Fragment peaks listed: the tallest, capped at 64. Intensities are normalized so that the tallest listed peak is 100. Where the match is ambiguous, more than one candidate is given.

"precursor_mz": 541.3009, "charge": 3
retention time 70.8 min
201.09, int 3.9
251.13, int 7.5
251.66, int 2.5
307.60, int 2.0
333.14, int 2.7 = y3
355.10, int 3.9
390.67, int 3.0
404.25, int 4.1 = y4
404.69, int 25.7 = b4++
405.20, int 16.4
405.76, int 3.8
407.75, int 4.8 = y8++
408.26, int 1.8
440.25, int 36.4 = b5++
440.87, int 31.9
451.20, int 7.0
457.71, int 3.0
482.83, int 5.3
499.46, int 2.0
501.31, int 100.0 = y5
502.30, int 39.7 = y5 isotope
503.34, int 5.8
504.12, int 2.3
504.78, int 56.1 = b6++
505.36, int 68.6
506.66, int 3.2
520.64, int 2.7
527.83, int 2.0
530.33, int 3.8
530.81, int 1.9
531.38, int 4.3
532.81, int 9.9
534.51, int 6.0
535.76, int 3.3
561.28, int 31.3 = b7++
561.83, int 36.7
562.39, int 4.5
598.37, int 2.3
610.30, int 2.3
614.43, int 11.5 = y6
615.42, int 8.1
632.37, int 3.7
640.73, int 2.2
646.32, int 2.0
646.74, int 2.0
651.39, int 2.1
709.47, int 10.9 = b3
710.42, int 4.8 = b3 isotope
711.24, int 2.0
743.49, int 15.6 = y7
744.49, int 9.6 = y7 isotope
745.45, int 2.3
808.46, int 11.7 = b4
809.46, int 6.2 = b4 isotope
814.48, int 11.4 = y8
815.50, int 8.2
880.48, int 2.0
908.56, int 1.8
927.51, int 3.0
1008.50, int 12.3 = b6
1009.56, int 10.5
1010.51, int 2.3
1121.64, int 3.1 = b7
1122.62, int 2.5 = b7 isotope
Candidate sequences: {"[TMTpro]-FQEVAELPASAR": 0.99}
Elemental formula: C66[13C]7H117N17[15N]2O22
Calculated monoisotopic mass: 1620.8796 Da
Matched intensity: 57%
Taxon: Streptomyces formicae
Neutral mass: 1620.881 Da
Order not shown by the fragments: F1-E3, S10-R12

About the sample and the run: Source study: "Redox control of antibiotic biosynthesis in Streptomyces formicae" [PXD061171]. Origin (species): Streptomyces formicae. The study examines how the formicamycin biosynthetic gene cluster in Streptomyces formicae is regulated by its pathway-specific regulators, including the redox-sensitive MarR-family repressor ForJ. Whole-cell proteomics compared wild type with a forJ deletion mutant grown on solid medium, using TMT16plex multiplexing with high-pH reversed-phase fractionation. Sample details: material: whole-cell biomass; medium: SFM agar; time: 5 days growth. Digestion: trypsin. The instrument in this experiment was Orbitrap Eclipse; ions were fragmented by CID. Fragment tolerance: 0.5 m/z.